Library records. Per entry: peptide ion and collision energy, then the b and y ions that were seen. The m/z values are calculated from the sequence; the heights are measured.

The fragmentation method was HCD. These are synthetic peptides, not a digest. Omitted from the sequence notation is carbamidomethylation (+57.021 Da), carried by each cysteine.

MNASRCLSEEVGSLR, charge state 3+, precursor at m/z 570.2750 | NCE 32
175.119|12[y1] 246.091|19[b2]
266.166|1[y5++] 288.203|3[y2]
317.128|4[b3] 360.649|2[b6++]
375.235|5[y3] 432.257|62[y4]
460.707|1[b8++] 525.229|1[b9++]
531.325|39[y5] 560.261|2[b5]
589.750|1[b10++] 653.333|5[y11++]
660.367|30[y6] 696.849|22[y12++]
720.292|5[b6] 732.367|77[y13++]
789.389|100[y14++] 833.376|6[b7]
876.442|20[y8] 920.408|5[b8]
989.526|2[y9] 1049.450|8[b9]
1149.557|3[y10] 1178.493|9[b10]

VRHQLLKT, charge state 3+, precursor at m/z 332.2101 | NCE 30
120.066|92[y1] 197.121|31[b3++]
248.160|37[y2] 256.177|65[b2]
261.151|100[b4++] 317.693|40[b5++]
393.236|76[b3] 448.277|8[y7++]
474.329|9[y4] 521.294|66[b4]
634.378|59[b5] 747.462|22[b6]

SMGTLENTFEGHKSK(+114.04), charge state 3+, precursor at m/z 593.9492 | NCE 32
131.081|4[y1++] 219.080|37[b2]
261.156|34[y1] 276.101|11[b3]
348.188|24[y2] 377.149|5[b4]
476.283|28[y3] 524.265|9[y8++]
581.286|25[y9++] 613.342|16[y4]
645.807|37[y10++] 670.363|48[y5]
702.349|30[y11++] 752.873|20[y12++]
781.384|100[y13++] 799.406|30[y6]
946.474|34[y7] 1047.522|24[y8]
1161.565|29[y9] 1290.607|8[y10]

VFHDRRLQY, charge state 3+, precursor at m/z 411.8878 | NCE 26
182.081|2[y1] 247.144|2[b2]
368.217|13[y5++] 406.220|1[b6++]
425.730|5[y6++] 494.260|58[y7++]
526.791|3[b8++] 567.794|100[y8++]
735.426|2[y5]

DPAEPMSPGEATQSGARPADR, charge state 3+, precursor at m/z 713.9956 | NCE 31
175.119|16[y1] 213.087|15[b2]
284.124|30[b3] 290.146|4[y2]
361.183|2[y3] 413.167|19[b4]
458.236|4[y4] 565.289|4[y11++]
658.321|1[y13++] 706.847|23[y14++]
750.363|13[y15++] 815.884|7[y16++]
864.410|100[y17++] 928.931|7[y18++]
964.450|6[y19++]

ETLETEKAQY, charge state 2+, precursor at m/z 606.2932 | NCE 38
182.081|75[y1] 231.098|100[b2]
310.140|18[y2] 344.182|31[b3]
381.177|7[y3] 473.224|15[b4]
509.272|67[y4] 574.272|4[b5]
638.314|22[y5] 703.314|2[b6]
739.362|47[y6] 868.405|22[y7]
902.447|7[b8] 981.489|7[y8]

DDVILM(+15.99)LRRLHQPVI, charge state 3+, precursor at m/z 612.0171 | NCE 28
132.102|7[y1] 231.061|18[b2]
231.170|1[y2] 328.223|12[y3]
330.130|15[b3] 443.214|2[b4]
639.877|5[y10++] 689.885|17[b11++]
696.419|31[y11++] 752.961|55[y12++]
753.914|100[b12++] 802.495|25[y13++]
851.975|17[b14++] 860.009|2[y14++]

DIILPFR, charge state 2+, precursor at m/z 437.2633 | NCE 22
175.119|2[y1] 229.118|50[b2]
323.208|5[y5++] 342.202|27[b3]
419.240|59[y3] 455.286|3[b4]
532.324|52[y4] 645.408|100[y5]